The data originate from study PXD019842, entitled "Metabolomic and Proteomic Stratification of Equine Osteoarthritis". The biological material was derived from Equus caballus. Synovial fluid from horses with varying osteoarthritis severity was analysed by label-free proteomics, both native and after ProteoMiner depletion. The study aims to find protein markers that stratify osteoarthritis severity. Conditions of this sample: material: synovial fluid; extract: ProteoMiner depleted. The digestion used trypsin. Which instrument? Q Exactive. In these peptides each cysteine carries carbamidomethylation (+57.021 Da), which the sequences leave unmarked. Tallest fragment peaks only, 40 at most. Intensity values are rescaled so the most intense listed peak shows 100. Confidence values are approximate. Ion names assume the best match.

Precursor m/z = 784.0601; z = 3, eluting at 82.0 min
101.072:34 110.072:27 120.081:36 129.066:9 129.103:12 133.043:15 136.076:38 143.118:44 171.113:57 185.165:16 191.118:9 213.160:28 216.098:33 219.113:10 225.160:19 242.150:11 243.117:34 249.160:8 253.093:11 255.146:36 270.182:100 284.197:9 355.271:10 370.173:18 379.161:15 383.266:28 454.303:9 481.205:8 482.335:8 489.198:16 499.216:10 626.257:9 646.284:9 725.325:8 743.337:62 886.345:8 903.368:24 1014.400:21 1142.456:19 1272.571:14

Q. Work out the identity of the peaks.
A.
ion	m/z
b3	270.182
y6	743.337
b2	171.113
a2	143.118
immonium Y	136.076
y2	255.146
immonium F	120.081
immonium Q	101.072
internal SQ	216.098
internal LV	213.160
b4	383.266
immonium H	110.072
y7	903.368
y8-NH3	1014.400
y9-NH3	1142.456
y3	370.173
internal PFED	489.198
internal LV-CO	185.165
internal SQY	379.161
immonium C(cam)	133.043
y10	1272.571
internal LQ	242.150
internal DH	253.093
internal AF	219.113
a4	355.271
y4	499.216
internal AF-CO	191.118
internal LVA	284.197
y5	646.284
internal PFEDH	626.257
y4-H2O	481.205
y6-H2O	725.325
b5	482.335

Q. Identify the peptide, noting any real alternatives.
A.
  GLVLVAFSQYLQQCPFEDHV: 0.99

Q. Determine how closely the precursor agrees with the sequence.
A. theoretical_mz=784.0561; error=+5.2 ppm.